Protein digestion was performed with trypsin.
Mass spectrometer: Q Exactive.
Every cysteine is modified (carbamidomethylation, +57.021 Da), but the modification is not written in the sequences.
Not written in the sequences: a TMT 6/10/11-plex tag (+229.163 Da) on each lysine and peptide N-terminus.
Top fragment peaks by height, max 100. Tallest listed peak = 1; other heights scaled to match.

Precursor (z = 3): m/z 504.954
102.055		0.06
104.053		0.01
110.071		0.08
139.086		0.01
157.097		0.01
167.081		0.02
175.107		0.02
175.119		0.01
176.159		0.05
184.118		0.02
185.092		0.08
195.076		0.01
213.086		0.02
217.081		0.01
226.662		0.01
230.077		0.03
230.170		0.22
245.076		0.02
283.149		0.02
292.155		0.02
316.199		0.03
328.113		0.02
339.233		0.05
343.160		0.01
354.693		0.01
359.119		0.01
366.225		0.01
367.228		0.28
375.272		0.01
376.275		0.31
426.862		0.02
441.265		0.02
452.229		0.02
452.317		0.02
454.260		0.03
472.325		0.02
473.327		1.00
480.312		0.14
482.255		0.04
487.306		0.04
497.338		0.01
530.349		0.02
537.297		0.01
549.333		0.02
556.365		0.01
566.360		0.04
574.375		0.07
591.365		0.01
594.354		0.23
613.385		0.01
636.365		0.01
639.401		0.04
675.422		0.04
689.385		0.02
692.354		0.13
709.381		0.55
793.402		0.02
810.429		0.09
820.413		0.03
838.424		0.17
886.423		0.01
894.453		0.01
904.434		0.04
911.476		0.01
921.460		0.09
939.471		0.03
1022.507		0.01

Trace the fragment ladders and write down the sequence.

Taking the precursor at m/z 504.954 with its charge of 3+, we get a neutral mass of 1511.840 Da.

In the y series, reading runs from the C-terminus and begins at water plus a proton (19.018):
y1 376.275: +357.257 = K(+229.16)
y2 473.327: +97.052 = P
y3 574.375: +101.048 = T
y4 675.422: +101.047 = T
Final y -> MH+: 837.43 = a gap, left open

b-ion ladder, read starting at the N-terminus, from a single proton (1.007):
b1 367.228: +366.221 = H with the terminal +229.16
b2 480.312: +113.084 = L/I
b3 594.354: +114.042 = N
b4 709.381: +115.027 = D
b5 838.424: +129.043 = E
b6 939.471: +101.047 = T
Delta (MH+ - H2O - last b): 555.37 = a gap, left open

Spectrum assigned to HLNDETTPK (calc. 1511.835 Da). The mass differences alone cannot distinguish L from I.

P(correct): 99%
Ions assigned: 102.055: imm. E, 110.071: imm. H, 184.118: b1²⁺, 217.081: internal DE-CO, 230.077: internal ND, 230.170: tag ion, 245.076: internal DE, 339.233: a1, 343.160: internal LND, 359.119: internal NDE, 367.228: b1, 376.275: y1, 452.317: a2, 473.327: y2, 480.312: b2, 556.365: y3-H2O, 566.360: a3, 574.375: y3, 594.354: b3, 675.422: y4, 692.354: b4-NH3, 709.381: b4, 810.429: a5, 820.413: b5-H2O, 838.424: b5, 911.476: a6, 921.460: b6-H2O, 939.471: b6, 1022.507: b7-H2O